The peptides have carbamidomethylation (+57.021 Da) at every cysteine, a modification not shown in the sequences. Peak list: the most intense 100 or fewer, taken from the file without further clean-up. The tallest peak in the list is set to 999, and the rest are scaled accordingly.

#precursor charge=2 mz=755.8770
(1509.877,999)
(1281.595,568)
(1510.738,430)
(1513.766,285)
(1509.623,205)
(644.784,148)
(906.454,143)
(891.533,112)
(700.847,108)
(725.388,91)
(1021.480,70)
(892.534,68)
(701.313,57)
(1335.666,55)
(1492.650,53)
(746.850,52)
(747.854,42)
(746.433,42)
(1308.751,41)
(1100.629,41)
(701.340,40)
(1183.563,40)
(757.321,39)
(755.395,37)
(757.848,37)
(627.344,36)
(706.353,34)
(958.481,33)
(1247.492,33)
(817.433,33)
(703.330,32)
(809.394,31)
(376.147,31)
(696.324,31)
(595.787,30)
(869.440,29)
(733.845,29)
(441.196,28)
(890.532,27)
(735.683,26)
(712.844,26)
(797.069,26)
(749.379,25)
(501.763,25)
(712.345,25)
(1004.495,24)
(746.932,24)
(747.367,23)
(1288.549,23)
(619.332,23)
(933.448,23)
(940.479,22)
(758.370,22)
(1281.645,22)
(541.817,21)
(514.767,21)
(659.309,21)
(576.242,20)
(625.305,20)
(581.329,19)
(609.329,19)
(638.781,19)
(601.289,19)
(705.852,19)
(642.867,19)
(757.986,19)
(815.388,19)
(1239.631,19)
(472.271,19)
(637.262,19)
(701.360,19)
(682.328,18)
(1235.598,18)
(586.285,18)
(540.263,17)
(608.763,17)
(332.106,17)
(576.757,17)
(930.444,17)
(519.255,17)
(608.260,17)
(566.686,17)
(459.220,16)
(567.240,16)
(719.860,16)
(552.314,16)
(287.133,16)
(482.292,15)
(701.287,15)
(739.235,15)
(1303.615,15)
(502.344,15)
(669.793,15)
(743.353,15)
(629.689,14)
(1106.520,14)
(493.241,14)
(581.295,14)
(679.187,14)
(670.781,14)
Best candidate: TKPYDPIDVYDGK
Confidence: 98%
Modified residues: none; Calculated mass: 1509.7351 Da; Mass error: +2.9 ppm; Bond coverage: 6 of 12; Precursor neutral mass: 1509.739 Da; Order not fixed by the main ion series: T1-K2, P3-Y4, V9-K13
Assignments:
581.295 → y5
696.324 → y6
809.394 → y7
906.454 → y8
1021.480 → y9
1281.595 → y11
930.444 → b8
747.367 → precursor-NH3^2
1510.738 → precursor

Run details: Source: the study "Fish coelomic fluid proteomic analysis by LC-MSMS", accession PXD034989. enzyme=trypsin. Tandem mass spectra were obtained on timsTOF Pro.